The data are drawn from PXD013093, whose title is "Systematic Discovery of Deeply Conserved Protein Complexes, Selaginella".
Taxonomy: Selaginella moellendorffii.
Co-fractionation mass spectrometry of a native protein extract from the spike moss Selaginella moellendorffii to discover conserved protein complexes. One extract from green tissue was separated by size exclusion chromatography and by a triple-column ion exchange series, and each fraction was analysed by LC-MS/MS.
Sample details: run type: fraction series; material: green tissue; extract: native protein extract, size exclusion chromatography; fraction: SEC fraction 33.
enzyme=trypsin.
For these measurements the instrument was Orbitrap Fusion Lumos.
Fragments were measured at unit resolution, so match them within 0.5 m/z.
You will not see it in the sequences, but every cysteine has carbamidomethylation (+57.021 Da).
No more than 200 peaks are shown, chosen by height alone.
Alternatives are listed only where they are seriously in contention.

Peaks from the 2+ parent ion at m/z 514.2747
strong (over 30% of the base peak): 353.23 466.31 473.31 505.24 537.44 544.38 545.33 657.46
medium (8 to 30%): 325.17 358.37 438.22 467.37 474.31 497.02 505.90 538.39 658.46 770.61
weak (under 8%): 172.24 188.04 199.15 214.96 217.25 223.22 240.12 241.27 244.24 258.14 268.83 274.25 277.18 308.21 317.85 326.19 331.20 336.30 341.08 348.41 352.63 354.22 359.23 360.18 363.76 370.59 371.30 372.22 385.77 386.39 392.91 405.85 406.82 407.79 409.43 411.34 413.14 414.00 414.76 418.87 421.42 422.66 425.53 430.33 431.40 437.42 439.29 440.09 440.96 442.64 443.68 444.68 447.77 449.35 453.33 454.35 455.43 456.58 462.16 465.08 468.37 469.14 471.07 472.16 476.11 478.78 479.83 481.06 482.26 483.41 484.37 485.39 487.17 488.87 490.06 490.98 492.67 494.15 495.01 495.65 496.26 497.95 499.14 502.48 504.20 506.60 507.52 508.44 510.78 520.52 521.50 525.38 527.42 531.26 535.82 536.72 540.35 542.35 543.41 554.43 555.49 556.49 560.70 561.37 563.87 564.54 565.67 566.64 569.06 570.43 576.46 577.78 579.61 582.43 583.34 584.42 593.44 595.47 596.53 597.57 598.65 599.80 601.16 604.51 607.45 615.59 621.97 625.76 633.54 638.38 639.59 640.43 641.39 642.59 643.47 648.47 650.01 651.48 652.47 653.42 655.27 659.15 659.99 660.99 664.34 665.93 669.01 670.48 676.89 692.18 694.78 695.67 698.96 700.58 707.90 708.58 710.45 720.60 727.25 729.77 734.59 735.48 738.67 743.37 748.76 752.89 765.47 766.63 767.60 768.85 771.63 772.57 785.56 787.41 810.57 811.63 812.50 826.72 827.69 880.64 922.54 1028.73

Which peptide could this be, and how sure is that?
1. EQILADNPK (99%)

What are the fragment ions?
{"244.24": "y2", "358.37": "y3", "473.31": "y4", "544.38": "y5", "657.46": "y6", "770.61": "y7", "385.77": "y7 2+", "258.14": "b2", "371.30": "b3", "484.37": "b4", "670.48": "b6", "240.12": "b2-H2O", "353.23": "b3-H2O", "466.31": "b4-H2O", "537.44": "b5-H2O", "652.47": "b6-H2O", "505.24": "parent-H2O 2+", "359.23": "y3 13C", "372.22": "b3 13C", "474.31": "y4 13C", "485.39": "b4 13C", "545.33": "y5 13C", "658.46": "y6 13C", "771.63": "y7 13C"}

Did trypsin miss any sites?
No missed cleavages.

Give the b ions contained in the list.
b2, b3, b4 and b6.

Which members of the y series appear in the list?
y2, y3, y4, y5, y6 and y7.

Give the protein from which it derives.
Uncharacterized protein (SELMODRAFT_84301, D8R3Q3), residues 17 to 25 (shared; other genes: 1).